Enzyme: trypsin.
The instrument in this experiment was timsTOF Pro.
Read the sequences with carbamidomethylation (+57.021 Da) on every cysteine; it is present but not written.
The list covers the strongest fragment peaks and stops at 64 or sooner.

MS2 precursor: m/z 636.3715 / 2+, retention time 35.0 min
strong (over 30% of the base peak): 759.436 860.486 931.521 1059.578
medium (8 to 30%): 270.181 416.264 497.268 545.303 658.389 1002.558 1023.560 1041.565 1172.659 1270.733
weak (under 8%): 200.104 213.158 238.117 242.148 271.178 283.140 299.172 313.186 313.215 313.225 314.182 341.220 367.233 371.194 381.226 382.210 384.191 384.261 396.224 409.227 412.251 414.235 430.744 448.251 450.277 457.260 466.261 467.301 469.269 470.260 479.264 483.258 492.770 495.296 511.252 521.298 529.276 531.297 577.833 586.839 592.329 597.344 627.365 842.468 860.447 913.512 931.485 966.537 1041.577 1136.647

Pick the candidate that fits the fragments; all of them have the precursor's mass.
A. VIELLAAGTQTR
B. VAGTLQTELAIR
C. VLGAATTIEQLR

Candidate C. The matched b and y ions number 5 for A, 3 for B and 16 for C.

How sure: 99%
Marked peaks:
  1059.578 y10
  860.486 y7
  931.521 y8
  759.436 y6
  658.389 y5
  545.303 y4
  270.181 b3
  1002.558 y9
  1041.565 y10-H2O
  1172.659 y11
  416.264 y3
  341.220 b4
  586.839 y11(2+)
  913.512 y8-H2O
  213.158 b2
  313.225 a4
  384.261 a5
  313.186 int LGAA
  457.260 y8-H2O(2+)
  577.833 y11-H2O(2+)
  271.178 y2-NH3
  242.148 int QL
  627.365 prec-H2O(2+)
  842.468 y7-H2O
  492.770 y9-H2O(2+)
  521.298 y10-H2O(2+)
  466.261 y8(2+)
  966.537 b10-H2O
  430.744 y7(2+)
  495.296 b6-H2O
  200.104 int GAA
  412.251 b5
  371.194 int IEQ